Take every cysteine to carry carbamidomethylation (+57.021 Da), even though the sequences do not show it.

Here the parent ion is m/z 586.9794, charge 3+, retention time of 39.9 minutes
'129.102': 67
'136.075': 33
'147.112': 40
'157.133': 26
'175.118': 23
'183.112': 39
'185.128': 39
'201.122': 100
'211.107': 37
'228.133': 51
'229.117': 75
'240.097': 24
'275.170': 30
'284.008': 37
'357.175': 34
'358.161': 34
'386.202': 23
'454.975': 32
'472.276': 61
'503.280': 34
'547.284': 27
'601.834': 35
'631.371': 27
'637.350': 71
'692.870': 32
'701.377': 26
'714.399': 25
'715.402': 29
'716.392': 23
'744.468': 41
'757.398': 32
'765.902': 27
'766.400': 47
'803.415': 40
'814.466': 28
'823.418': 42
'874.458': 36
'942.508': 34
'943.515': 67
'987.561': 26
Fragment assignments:
mz,ion
147.112,y1
275.170,y2
503.280,y4
631.371,y5
744.468,y6
601.834,y10++
637.350,y11++
701.377,y12++
765.902,y13++
228.133,b2
357.175,b3
129.102,y1-H2O
386.202,y3-H2O
692.870,y12-NH3++
757.398,y13-NH3++
211.107,b2-NH3
766.400,y13++ iso1
Peptide: LNEQASEEILKVEQK selected as M+1 (fairly confident)
Chemical formula: C75H128N20O28 | Theoretical neutral mass: 1756.9207 Da | Cleavages seen: 9 of 14 | Source protein: Protein SET (SET, Q01105) | Protein's organism: Homo sapiens | Observed mass: 1757.916 Da (M+1 peak) | Order taken from the database: L1-N2, S6-I9, V12-E13

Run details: The sample was obtained from Homo sapiens. Digested with trypsin. Fragmentation | HCD.